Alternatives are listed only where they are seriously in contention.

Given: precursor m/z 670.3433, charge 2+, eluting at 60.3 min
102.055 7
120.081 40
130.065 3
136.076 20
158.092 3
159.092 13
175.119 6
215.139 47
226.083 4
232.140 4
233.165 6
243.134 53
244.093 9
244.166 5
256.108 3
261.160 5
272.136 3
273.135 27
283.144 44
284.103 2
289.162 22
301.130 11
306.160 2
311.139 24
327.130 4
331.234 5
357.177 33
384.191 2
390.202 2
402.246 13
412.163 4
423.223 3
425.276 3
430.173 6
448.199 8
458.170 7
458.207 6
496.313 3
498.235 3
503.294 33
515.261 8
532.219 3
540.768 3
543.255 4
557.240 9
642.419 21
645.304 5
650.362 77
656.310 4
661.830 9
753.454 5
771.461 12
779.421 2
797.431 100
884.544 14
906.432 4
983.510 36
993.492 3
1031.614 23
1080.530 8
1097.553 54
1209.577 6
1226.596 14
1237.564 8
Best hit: IENWFFTLGGR [very strong]
Chemical formula: C64H90N16O16
Theoretical neutral mass: 1338.6721 Da
Mass error: -0.0 ppm
Intensity explained: 72%
Species: Synechocystis sp.
Precursor neutral mass: 1338.672 Da
Peak assignments: y1 175.119, y2 232.140, y3 289.162, y4 402.246, y5 503.294, y6 650.362, y7 797.431, y8 983.510, y9 1097.553, y10 1226.596, b2 243.134, b3 357.177, b4 543.255, y1-NH3 158.092, y3-NH3 272.136, y7-H2O 779.421, y9-NH3 1080.530, y9-NH3 2+ 540.768, y10-NH3 1209.577, a2 215.139, a4 515.261, precursor-NH3 2+ 661.830, int(EN-H2O) 226.083, int(EN) 244.093, int(NW-CO) 273.135, int(NW) 301.130, int(ENW-H2O) 412.163, int(ENW) 430.173, int(NWF) 448.199, imm(E) 102.055, imm(F) 120.081, imm(W) 159.092

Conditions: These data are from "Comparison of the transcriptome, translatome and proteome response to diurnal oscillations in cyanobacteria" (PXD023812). The analysed material came from Synechocystis sp. PCC 6803 substr. GT-I. Experimental condition: strain: PCC 6803 substrain GT-I; material: cells; medium: BG-11; setting: turbidostat photobioreactor, artificial day-night light regime, 7% CO2. Peptides were produced with trypsin as the protease. Spectra from Q Exactive HF, fragmentation method HCD.